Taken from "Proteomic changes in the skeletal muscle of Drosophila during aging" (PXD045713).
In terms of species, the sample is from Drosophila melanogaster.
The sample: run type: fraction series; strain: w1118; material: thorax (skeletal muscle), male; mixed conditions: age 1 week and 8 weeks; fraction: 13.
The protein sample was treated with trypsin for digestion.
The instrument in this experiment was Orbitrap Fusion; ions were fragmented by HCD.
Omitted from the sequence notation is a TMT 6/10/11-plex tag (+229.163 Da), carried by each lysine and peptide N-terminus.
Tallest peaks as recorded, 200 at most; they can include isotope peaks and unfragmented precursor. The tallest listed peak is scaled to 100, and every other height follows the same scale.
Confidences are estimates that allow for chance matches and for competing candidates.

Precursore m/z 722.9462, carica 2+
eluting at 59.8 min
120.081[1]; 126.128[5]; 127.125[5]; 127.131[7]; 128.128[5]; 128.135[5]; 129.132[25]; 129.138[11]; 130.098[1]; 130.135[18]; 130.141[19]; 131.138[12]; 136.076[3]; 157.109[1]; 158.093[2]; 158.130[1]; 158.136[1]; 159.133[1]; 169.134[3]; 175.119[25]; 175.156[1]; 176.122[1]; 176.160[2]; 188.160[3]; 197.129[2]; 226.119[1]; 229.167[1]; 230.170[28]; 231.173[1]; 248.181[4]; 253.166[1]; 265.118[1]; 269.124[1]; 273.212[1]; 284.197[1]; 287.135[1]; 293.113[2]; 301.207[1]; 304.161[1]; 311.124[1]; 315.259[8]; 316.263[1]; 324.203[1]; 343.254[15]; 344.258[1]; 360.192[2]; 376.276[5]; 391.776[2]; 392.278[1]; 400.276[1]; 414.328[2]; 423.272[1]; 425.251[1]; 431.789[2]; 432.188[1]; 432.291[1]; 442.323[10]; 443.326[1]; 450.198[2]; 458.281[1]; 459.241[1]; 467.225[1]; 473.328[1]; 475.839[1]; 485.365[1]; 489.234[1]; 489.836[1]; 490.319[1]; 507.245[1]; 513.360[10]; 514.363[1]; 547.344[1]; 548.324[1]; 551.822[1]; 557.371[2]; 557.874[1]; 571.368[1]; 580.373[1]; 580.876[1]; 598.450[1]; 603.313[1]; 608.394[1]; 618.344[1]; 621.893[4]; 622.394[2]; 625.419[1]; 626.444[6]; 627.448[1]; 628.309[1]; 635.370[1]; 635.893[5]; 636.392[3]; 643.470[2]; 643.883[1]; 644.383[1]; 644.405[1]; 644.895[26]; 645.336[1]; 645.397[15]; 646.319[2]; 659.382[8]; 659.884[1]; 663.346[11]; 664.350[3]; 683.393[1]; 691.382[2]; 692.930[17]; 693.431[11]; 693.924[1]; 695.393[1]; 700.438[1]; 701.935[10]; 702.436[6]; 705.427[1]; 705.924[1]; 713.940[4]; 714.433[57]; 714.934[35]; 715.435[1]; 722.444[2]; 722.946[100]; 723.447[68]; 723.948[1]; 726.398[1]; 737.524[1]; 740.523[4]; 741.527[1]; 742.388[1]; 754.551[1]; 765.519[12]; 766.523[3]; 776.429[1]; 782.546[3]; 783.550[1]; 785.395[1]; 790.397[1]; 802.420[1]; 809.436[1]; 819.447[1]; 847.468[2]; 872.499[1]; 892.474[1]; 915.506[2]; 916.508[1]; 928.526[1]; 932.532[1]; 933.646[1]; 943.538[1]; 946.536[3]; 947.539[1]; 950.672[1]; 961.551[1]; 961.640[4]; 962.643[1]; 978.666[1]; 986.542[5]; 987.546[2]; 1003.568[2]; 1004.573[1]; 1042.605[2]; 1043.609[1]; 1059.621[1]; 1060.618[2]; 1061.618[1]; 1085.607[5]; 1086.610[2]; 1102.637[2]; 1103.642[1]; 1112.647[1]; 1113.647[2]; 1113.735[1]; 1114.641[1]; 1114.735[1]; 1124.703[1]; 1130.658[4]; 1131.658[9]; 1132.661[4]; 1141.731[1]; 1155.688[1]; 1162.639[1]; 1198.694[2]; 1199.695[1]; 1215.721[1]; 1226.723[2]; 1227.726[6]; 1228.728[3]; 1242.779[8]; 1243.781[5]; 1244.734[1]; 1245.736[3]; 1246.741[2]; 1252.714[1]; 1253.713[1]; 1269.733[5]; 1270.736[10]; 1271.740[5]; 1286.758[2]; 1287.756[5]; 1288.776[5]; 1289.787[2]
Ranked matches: {"LVALRPVYER": "high"}
Chemical formula: C64[13C]4H114N17[15N]O16
Calculated mass: 1443.8765 Da
Precursor mass error: +0.9 ppm
Cleavages seen: 8 of 9
Neutral mass: 1443.878 Da
Residues the ladder does not order: P6-V7
Ion assignments:
* 175.119 = y1
* 304.161 = y2
* 467.225 = y3
* 663.346 = y5
* 819.447 = y6
* 932.532 = y7
* 1003.568 = y8
* 1102.637 = y9
* 551.822 = y9^2+
* 343.254 = b1
* 442.323 = b2
* 513.360 = b3
* 626.444 = b4
* 782.546 = b5
* 391.776 = b5^2+
* 978.666 = b7
* 489.836 = b7^2+
* 1141.731 = b8
* 571.368 = b8^2+
* 635.893 = b9^2+
* 157.109 = y1-H2O
* 158.093 = y1-NH3
* 287.135 = y2-NH3
* 450.198 = y3-NH3
* 645.336 = y5-H2O
* 646.319 = y5-NH3
* 802.420 = y6-NH3
* 915.506 = y7-NH3
* 986.542 = y8-NH3
* 1085.607 = y9-NH3
* 765.519 = b5-NH3
* 431.789 = b6-NH3^2+
* 961.640 = b7-NH3
* 1124.703 = b8-NH3
* 315.259 = a1
* 414.328 = a2
* 485.365 = a3
* 598.450 = a4
* 754.551 = a5
* 950.672 = a7
* 1113.735 = a8
* 713.940 = prec-H2O^2+
* 714.433 = prec-NH3^2+
* 722.946 = prec^2+
* 169.134 = internal PV-CO
* 197.129 = internal PV
* 265.118 = internal YE-CO
* 284.197 = internal VAL
* 293.113 = internal YE
* 360.192 = internal PVY
* 489.234 = internal PVYE
* 136.076 = Imm-Y
* 230.170 = tag ion
* 126.128 = tag reporter
* 127.125 = tag reporter
* 127.131 = tag reporter
* 128.128 = tag reporter
* 128.135 = tag reporter
* 129.132 = tag reporter
* 129.138 = tag reporter
* 130.135 = tag reporter
* 130.141 = tag reporter
* 131.138 = tag reporter
* 176.122 = y1 isotope
* 231.173 = tag ion isotope
* 316.263 = a1 isotope
* 344.258 = b1 isotope
* 392.278 = b5^2+ isotope
* 432.291 = b6-NH3^2+ isotope
* 443.326 = b2 isotope
* 514.363 = b3 isotope
* 627.448 = b4 isotope
* 636.392 = b9^2+ isotope
* 664.350 = y5 isotope
* 714.934 = prec-NH3^2+ isotope
* 715.435 = prec-NH3^2+ 2nd isotope
* 723.447 = prec^2+ isotope
* 723.948 = prec^2+ 2nd isotope
* 766.523 = b5-NH3 isotope
* 783.550 = b5 isotope
* 916.508 = y7-NH3 isotope
* 962.643 = b7-NH3 isotope
* 987.546 = y8-NH3 isotope
* 1004.573 = y8 isotope
* 1086.610 = y9-NH3 isotope
* 1103.642 = y9 isotope
* 1114.735 = a8 isotope